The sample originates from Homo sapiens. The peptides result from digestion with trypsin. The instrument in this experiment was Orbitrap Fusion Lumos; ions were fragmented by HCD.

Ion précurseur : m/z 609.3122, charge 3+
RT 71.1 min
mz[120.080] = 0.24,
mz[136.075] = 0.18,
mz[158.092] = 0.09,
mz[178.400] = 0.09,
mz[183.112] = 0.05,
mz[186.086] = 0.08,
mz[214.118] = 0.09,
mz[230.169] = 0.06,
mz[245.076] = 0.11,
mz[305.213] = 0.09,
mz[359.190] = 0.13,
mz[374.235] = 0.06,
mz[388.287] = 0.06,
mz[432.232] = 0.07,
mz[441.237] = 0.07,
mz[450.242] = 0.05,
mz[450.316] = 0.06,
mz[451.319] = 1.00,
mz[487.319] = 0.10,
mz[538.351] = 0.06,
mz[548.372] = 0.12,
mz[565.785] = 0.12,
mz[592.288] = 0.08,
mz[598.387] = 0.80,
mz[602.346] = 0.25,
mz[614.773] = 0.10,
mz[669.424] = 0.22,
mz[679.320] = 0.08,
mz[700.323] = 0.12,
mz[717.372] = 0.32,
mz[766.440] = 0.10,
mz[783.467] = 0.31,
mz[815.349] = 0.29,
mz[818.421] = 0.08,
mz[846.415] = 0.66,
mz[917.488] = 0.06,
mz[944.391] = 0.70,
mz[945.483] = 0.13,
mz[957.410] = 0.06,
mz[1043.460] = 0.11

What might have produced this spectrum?
[TMTpro]-S[Phospho]LDDEVNAFK[TMTpro], probability 99%

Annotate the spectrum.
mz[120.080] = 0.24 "immonium F",
mz[136.075] = 0.18 "?",
mz[158.092] = 0.09 "internal NA-CO",
mz[178.400] = 0.09 "?",
mz[183.112] = 0.05 "?",
mz[186.086] = 0.08 "internal NA",
mz[214.118] = 0.09 "internal VN",
mz[230.169] = 0.06 "?",
mz[245.076] = 0.11 "internal DE",
mz[305.213] = 0.09 "cleaved tag",
mz[359.190] = 0.13 "?",
mz[374.235] = 0.06 "?",
mz[388.287] = 0.06 "?",
mz[432.232] = 0.07 "?",
mz[441.237] = 0.07 "?",
mz[450.242] = 0.05 "?",
mz[450.316] = 0.06 "?",
mz[451.319] = 1.00 "y1",
mz[487.319] = 0.10 "b2-H3PO4",
mz[538.351] = 0.06 "?",
mz[548.372] = 0.12 "?",
mz[565.785] = 0.12 "?",
mz[592.288] = 0.08 "?",
mz[598.387] = 0.80 "y2",
mz[602.346] = 0.25 "b3-H3PO4",
mz[614.773] = 0.10 "?",
mz[669.424] = 0.22 "y3",
mz[679.320] = 0.08 "?",
mz[700.323] = 0.12 "b3",
mz[717.372] = 0.32 "b4-H3PO4",
mz[766.440] = 0.10 "y4-NH3",
mz[783.467] = 0.31 "y4",
mz[815.349] = 0.29 "b4",
mz[818.421] = 0.08 "?",
mz[846.415] = 0.66 "b5-H3PO4",
mz[917.488] = 0.06 "?",
mz[944.391] = 0.70 "b5",
mz[945.483] = 0.13 "b6-H3PO4",
mz[957.410] = 0.06 "?",
mz[1043.460] = 0.11 "b6"

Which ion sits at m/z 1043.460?
The peak at m/z 1043.460 is the ion b6, which here means the first 6 residues (SLDDEV), charge 1+.

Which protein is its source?
Septin-6 (SEPTIN6, Q14141), residues 388 to 397.

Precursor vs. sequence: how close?
Calculated m/z: 609.3125; error: -0.4 ppm.